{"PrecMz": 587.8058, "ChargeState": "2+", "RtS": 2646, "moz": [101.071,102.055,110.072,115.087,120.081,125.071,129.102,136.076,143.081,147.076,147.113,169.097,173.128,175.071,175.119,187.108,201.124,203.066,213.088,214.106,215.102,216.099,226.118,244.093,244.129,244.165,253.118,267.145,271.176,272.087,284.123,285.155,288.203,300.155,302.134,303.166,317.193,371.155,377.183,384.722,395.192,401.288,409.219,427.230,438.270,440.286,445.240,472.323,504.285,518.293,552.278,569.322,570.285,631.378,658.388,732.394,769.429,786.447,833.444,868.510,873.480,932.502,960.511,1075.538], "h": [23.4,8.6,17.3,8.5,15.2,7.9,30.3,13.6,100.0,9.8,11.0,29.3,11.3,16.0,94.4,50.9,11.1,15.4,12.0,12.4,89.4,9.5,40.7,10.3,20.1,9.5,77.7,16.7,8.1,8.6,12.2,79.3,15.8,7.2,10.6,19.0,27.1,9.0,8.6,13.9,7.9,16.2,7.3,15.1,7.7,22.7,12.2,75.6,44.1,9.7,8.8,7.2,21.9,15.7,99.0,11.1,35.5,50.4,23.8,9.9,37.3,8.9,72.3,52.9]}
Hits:
1. VDSSQADALIR | confident
Modifications: none; Formula: C48H83N15O19; Error: -1.6 ppm; Share of listed intensity explained: 47%; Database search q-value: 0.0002; Neutral mass: 1173.597 Da
Ion assignments: 658.39 -> y6, 175.12 -> y1, 215.10 -> b2, 472.32 -> y4, 960.51 -> y9, 1075.54 -> y10, 187.11 -> a2, 786.45 -> y7, 873.48 -> y8, 101.07 -> imm Q, 401.29 -> y3, 175.07 -> int(SS), 288.20 -> y2, 203.07 -> int(DS), 384.72 -> y7-H2O 2+, 284.12 -> b3-H2O, 302.13 -> b3, 147.08 -> int(SS-CO), 216.10 -> int(SQ), 371.16 -> b4-H2O, 271.18 -> y2-NH3, 300.16 -> int(DAL)

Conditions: Organism: Drosophila melanogaster. Digestion enzyme: trypsin. Mass spectrometer Q Exactive, fragmentation HCD.